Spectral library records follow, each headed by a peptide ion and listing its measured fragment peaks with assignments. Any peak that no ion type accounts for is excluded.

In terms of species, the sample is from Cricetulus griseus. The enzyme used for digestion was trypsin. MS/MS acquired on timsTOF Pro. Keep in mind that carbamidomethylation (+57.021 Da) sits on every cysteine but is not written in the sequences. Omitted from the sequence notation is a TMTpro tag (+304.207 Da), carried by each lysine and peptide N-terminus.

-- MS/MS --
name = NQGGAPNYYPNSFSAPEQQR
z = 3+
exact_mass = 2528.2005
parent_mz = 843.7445
     Ion m/z       Height   Annotation
======================================
     120.081            7   immonium F
     136.077           78   immonium Y
     158.094            4       y1-NH3
     175.119           13           y1
     184.110           11 PN-CO internal
     199.109            3 PE-CO internal
     212.103           21  PN internal
     227.102            4  PE internal
     375.164            6 PNY internal
     431.233            2           y3
     547.312            5           b2
     573.267            2   y10-H2O 2+
     633.363            1           a4
     657.327           18           y5
     661.356           16           b4
     703.827           10   y12-NH3 2+
     712.336            3       y12 2+
     715.372            3       b5-NH3
     728.371           11           y6
     732.394          100           b5
     798.374            2       y7-NH3
     815.399           22           y7
     838.065            2  prec-NH3 3+
     943.491           26           b7
     962.469            9           y8
    1049.509            8           y9
    1078.554            7           a8
    1106.549           78           b8
    1163.550            9          y10
    1241.622            2           a9
    1242.573            5      y11-H2O
    1260.598           88          y11
    1269.618           13           b9
    1423.669            2          y12
ID confidence: very strong